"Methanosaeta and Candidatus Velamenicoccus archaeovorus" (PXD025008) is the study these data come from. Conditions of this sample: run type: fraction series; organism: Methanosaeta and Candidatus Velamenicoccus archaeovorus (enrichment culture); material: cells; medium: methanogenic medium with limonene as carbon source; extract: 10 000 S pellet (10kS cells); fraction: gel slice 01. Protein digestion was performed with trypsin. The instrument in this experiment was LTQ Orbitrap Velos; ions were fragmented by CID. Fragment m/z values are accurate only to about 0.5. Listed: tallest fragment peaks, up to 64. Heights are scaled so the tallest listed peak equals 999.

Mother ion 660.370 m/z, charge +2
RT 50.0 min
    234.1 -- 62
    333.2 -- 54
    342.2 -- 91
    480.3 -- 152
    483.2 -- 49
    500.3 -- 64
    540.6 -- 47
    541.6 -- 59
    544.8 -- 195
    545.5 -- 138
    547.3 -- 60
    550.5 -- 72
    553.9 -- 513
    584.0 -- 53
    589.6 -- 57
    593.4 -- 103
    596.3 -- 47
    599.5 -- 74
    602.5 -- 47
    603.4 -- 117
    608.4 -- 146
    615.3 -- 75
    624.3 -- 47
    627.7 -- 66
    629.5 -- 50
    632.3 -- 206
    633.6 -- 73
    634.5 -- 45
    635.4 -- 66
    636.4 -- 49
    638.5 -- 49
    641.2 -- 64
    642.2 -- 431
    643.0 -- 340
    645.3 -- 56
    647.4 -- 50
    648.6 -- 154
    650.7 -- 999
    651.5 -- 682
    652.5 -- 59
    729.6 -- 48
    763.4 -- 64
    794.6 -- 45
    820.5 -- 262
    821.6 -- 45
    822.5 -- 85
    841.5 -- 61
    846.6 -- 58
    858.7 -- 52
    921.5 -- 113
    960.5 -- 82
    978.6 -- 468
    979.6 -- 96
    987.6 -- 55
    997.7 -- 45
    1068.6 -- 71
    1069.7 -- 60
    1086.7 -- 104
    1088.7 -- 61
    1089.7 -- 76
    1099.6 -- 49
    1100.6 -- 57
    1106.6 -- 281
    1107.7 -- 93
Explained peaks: 553.9 -> y11^2, 978.6 -> y10, 1106.6 -> y11, 820.5 -> y8, 632.3 -> y6-H2O, 480.3 -> y4, 603.4 -> y12^2, 921.5 -> y9, 1086.7 -> b11, 593.4 -> y5, 979.6 -> y10 13C, 1107.7 -> y11 13C, 342.2 -> b3, 822.5 -> b9-H2O, 960.5 -> y10-H2O, 1089.7 -> y11-NH3, 1068.6 -> b11-H2O, 763.4 -> y7, 500.3 -> b5, 234.1 -> y2, 1088.7 -> y11-H2O, 987.6 -> b10, 333.2 -> y3, 483.2 -> b5-NH3, 821.6 -> y8 13C
Proposed sequence: NVQGTGLGLFVSK
How sure: very strong
Modifications: none; Formula: C59H98N16O18; Monoisotopic mass: 1318.7245 Da; Explained intensity: 41%; Cleavages seen: 10 of 12; Neutral mass: 1318.725 Da; Order taken from the database: L7-G8, S12-K13